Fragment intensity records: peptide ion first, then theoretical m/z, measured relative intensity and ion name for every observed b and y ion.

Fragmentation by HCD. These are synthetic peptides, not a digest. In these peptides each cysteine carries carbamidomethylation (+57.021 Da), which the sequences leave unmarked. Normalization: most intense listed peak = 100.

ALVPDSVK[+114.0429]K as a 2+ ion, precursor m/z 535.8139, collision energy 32
147.113	4	y1
185.128	58	b2
284.197	6	b3
389.251	16	y2
394.219	54	y6++
443.753	6	y7++
488.319	3	y3
575.351	15	y4
690.378	13	y5
787.431	100	y6
886.499	7	y7

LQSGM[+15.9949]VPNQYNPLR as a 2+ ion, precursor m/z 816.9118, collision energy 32
175.119	6	y1
242.150	17	b2
329.182	3	b3
385.256	16	y3
386.203	1	b4
499.299	8	y4
501.262	4	y8++
533.239	5	b5
550.796	2	y9++
632.307	3	b6
662.362	6	y5
790.421	3	y6
904.464	4	y7
1001.516	100	y8
1100.585	12	y9
1247.620	2	y10
1304.642	4	y11
1391.674	13	y12

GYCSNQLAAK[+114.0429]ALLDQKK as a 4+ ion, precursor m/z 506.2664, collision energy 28
147.113	6	y1
221.092	13	b2
275.208	4	y2
316.192	2	y5++
372.734	1	y6++
381.123	10	b3
400.575	3	y10+++
403.266	10	y3
408.253	2	y7++
438.270	2	y11+++
468.155	2	b4
518.293	17	y4
518.970	2	y13+++
529.322	16	y8++
547.981	4	y14+++
564.840	34	y9++
582.198	5	b5
600.359	100	y10++
601.324	54	y15+++
631.377	23	y5
656.901	39	y11++
710.256	18	b6
720.930	9	y12++
744.461	14	y6
777.952	14	y13++
815.499	24	y7
821.468	9	y14++
823.340	2	b7
1057.636	3	y8
1128.674	2	y9
1199.711	2	y10

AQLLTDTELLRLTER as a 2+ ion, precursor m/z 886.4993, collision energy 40
175.119	31	y1
200.103	100	b2
304.162	3	y2
313.187	31	b3
405.209	4	y3
426.271	2	b4
450.785	8	y7++
515.306	1	y8++
518.293	9	y4
565.830	39	y9++
623.344	2	y10++
673.867	2	y11++
674.394	1	y5
730.409	3	y12++
786.951	4	y13++
850.981	1	y14++
900.562	1	y7
1130.653	2	y9
1346.727	2	y11
1597.880	2	b14

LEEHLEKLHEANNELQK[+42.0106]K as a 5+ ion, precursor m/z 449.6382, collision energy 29
147.113	30	y1
243.134	29	b2
279.684	4	y4++
317.218	77	y2
440.232	3	b7++
443.898	4	b11+++
445.277	100	y3
481.912	32	b12+++
509.235	19	b4
519.927	24	b13+++
558.361	82	y4
565.304	13	b9++
622.320	11	b5
629.825	17	b10++
665.344	27	b11++
722.365	100	b12++
751.362	11	b6
779.386	68	b13++
843.908	4	b14++
1049.532	4	b17++

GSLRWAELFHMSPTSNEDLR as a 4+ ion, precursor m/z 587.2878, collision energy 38
145.061	2	b2
175.119	31	y1
258.145	4	b3
288.203	100	y2
403.230	18	y3
414.246	7	b4
457.248	4	b8++
530.782	2	b9++
532.273	19	y4
599.312	36	b10++
600.325	13	b5
646.315	18	y5
664.832	14	b11++
671.362	9	b6
708.348	36	b12++
717.328	5	y12++
733.348	18	y6
756.874	1	b13++
800.405	27	b7
834.395	2	y7
913.489	17	b8
1060.557	44	b9
1197.616	5	b10

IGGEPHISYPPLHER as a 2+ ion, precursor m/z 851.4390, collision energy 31
171.113	2	b2
175.119	10	y1
228.134	6	b3
304.162	4	y2
357.177	6	b4
441.220	8	y3
454.230	2	b5
554.305	2	y4
591.289	29	b6
624.828	10	y10++
651.357	11	y5
673.354	33	y11++
704.373	18	b7
748.410	88	y6
766.386	3	y13++
791.405	8	b8
794.897	6	y14++
911.473	24	y7
954.468	11	b9
998.505	100	y8
1051.521	2	b10
1111.589	46	y9
1248.648	12	y10
1261.658	2	b12
1345.701	13	y11
1527.759	1	b14

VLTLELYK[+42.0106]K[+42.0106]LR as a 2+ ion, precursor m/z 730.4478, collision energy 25
175.119	46	y1
213.160	36	b2
288.203	22	y2
314.207	35	b3
427.292	9	b4
452.784	2	y6++
458.309	38	y3
517.306	8	y7++
556.334	29	b5
573.848	13	y8++
624.372	45	y9++
628.414	55	y4
669.418	21	b6
680.914	9	y10++
791.477	100	y5
832.482	10	b7
904.561	82	y6
1002.587	9	b8
1033.604	90	y7
1146.688	34	y8
1172.693	14	b9
1247.736	60	y9
1285.777	13	b10
1360.820	2	y10

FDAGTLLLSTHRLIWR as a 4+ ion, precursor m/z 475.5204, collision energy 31
175.119	8	y1
263.103	11	b2
334.140	2	b3
356.874	1	y8+++
361.198	1	y2
391.161	1	b4
394.568	3	y9+++
432.263	3	y10+++
440.767	5	y6++
469.958	2	y11+++
491.291	8	y7++
492.209	4	b5
534.807	76	y8++
587.366	1	y4
591.349	100	y9++
605.293	5	b6
647.891	62	y10++
704.433	21	y11++
754.957	6	y12++
783.467	17	y13++

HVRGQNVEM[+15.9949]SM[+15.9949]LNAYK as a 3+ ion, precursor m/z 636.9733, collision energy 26
147.113	27	y1
237.135	8	b2
289.662	4	b5++
310.176	20	y2
346.683	37	b6++
381.213	5	y3
396.217	99	b7++
460.738	100	b8++
495.225	17	y8++
534.256	49	b9++
559.746	5	y9++
577.772	17	b10++
608.340	15	y5
651.290	25	b11++
692.359	16	b6
755.376	9	y6
764.853	20	b13++
791.427	17	b7
800.372	62	b14++
836.893	21	y14++
842.408	37	y7
881.904	21	b15++
886.427	20	y15++
920.470	15	b8
989.443	34	y8
1118.486	33	y9

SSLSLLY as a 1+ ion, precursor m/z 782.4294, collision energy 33
175.071	28	b2
182.081	11	y1
288.155	64	b3
295.165	44	y2
375.187	100	b4
408.249	6	y3
488.271	56	b5
601.356	17	b6

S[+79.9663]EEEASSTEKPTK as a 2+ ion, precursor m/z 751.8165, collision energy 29
147.113	13	y1
297.048	12	b2
345.213	80	y3
426.091	25	b3
473.308	35	y4
474.753	8	y9++
539.275	29	y10++
555.133	14	b4
602.351	10	y5
603.796	54	y11++
626.171	8	b5
668.317	21	y12++
790.430	56	y7
877.463	100	y8
948.500	95	y9
1077.542	82	y10
1206.585	15	y11

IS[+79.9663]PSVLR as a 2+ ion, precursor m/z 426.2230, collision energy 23
175.119	3	y1
281.090	49	b2
286.182	25	y5++
288.203	4	y2
369.681	1	y6++
387.271	3	y3
474.303	12	y4
571.356	100	y5
738.355	17	y6

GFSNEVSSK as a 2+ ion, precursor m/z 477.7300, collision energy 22
147.113	2	y1
205.097	36	b2
234.145	4	y2
292.129	6	b3
321.177	16	y3
375.685	10	y7++
420.245	9	y4
449.219	7	y8++
535.215	2	b5
549.288	8	y5
634.283	2	b6
663.331	15	y6
750.363	100	y7